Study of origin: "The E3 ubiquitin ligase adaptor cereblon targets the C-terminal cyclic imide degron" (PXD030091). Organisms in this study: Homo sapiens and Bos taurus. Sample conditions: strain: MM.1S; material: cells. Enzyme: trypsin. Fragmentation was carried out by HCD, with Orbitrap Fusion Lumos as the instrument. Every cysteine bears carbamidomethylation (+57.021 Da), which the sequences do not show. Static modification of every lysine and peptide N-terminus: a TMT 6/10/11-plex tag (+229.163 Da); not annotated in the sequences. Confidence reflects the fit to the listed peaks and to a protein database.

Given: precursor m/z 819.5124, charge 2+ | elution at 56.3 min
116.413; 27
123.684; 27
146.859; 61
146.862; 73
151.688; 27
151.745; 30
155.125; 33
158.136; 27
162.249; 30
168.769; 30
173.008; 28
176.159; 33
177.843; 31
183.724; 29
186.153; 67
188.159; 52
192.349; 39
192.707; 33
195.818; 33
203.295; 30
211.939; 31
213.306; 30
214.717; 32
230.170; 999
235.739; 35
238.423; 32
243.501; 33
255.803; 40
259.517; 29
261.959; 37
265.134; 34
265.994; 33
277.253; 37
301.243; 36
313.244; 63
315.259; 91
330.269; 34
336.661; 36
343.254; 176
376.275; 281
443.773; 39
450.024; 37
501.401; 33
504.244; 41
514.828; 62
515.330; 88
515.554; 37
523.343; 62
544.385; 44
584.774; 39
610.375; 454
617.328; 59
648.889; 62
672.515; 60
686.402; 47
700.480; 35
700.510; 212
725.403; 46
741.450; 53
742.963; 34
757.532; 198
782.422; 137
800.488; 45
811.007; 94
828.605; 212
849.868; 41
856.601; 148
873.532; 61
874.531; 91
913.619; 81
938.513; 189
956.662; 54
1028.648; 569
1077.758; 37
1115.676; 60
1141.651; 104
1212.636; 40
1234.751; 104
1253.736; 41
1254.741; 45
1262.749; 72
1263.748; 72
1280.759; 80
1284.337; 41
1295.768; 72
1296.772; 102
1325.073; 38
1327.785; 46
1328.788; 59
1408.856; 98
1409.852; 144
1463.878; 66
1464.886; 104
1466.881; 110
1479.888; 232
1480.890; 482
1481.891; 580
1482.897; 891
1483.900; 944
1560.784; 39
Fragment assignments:
- 230.170: cleaved tag
- 1028.648: b6
- 610.375: y3
- 376.275: y1
- 828.605: a4
- 700.510: b2
- 757.532: b3
- 938.513: y7
- 343.254: b1
- 856.601: b4
- 782.422: y5
- 1234.751: a8
- 1296.772: y8 isotope
- 811.007: p-NH3^2+
- 315.259: a1
- 913.619: b5
- 1263.748: b8 isotope
- 1262.749: b8
- 1295.768: y8
- 523.343: y2
- 514.828: b6^2+
- 672.515: a2
- 1115.676: b7
- 725.403: y4
Candidate sequences: {"LKGVGDSFK": "confident, 99%"}
Mass error: -1.1 ppm
Bonds covered: 8 of 8
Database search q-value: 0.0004
From protein: Hypoxia up-regulated protein 1 (HYOU1, Q9Y4L1)
Location: 521-529
Organism: Homo sapiens
Observed mass: 1637.010 Da